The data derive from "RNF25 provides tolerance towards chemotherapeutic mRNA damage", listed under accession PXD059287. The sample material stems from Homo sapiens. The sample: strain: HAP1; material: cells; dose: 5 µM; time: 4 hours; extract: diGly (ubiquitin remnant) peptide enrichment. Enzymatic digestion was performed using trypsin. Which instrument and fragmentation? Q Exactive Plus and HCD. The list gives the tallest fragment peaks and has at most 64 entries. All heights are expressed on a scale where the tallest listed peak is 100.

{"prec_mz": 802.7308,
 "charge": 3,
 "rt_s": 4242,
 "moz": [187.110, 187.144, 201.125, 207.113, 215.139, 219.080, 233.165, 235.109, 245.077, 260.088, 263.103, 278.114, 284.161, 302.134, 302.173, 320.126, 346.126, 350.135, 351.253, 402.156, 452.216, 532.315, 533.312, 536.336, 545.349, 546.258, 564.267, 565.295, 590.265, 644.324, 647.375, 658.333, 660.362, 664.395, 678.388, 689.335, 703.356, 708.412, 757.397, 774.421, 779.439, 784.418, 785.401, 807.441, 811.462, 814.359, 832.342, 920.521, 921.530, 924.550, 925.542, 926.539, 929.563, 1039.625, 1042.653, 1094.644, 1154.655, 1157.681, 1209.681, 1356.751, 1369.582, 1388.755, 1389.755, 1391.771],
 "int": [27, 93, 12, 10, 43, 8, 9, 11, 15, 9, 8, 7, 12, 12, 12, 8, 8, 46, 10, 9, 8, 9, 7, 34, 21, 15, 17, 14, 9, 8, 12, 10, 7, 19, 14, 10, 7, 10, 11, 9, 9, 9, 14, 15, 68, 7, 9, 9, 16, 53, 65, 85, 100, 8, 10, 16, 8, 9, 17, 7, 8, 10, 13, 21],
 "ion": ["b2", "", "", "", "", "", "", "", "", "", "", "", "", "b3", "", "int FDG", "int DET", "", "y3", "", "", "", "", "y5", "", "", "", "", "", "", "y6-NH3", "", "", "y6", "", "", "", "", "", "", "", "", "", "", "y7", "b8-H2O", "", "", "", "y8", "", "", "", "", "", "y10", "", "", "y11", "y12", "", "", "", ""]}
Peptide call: SVDETTQAM(ox)AFDGIIFQGQSLK(+4) (0.99)
Error: -0.7 ppm
Bond coverage: 10 of 21
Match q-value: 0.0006
Protein match: Splicing factor U2AF 65 kDa subunit (U2AF2, P26368)
Location: 204-225
Neutral mass: 2405.171 Da